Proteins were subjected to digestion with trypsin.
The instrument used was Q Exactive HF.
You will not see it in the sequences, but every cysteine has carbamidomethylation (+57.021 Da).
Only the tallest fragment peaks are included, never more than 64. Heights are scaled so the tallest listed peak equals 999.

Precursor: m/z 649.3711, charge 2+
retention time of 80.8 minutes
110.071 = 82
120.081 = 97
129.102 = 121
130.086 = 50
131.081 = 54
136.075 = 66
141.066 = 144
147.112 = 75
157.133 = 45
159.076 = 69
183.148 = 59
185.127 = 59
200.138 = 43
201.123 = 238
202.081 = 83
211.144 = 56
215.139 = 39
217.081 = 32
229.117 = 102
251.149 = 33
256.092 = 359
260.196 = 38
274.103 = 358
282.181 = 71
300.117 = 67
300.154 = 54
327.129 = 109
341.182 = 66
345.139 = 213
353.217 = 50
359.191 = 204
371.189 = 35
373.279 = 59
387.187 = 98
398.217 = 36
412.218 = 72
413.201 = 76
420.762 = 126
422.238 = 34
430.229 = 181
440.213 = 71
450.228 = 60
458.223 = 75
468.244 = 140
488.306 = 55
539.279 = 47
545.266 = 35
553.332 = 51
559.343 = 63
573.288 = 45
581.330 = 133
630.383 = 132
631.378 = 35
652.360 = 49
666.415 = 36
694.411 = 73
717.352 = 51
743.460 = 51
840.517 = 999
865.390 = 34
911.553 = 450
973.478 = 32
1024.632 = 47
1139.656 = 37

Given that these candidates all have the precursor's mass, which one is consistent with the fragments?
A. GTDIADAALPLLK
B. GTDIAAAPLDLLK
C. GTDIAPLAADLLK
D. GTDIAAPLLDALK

C, sequence GTDIAPLAADLLK. How many b and y ions does each candidate match? 12 for A, 13 for B, 16 for C and 12 for D.

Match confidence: 99%
Peak annotations: y1-H2O = 129.102; y1-NH3 = 130.086; a2 = 131.081; b2-H2O = 141.066; y1 = 147.112; int IA-CO = 157.133; b2 = 159.076; int PL-CO = 183.148; int IA = 185.127; int DI-CO = 201.123; int PL = 211.144; int TD = 217.081; int DI = 229.117; b3-H2O = 256.092; y2 = 260.196; b3 = 274.103; int IAP = 282.181; int DIA = 300.154; int APLA = 353.217; a4 = 359.191; int LAAD = 371.189; y3 = 373.279; b4 = 387.187; y8 2+ = 420.762; a5 = 430.229; b5-H2O = 440.213; b5 = 458.223; int PLAAD = 468.244; y4 = 488.306; y5 = 559.343; int PLAADL = 581.330; y6 = 630.383; y7 = 743.460; y8 = 840.517; y9 = 911.553; y10 = 1024.632; y11 = 1139.656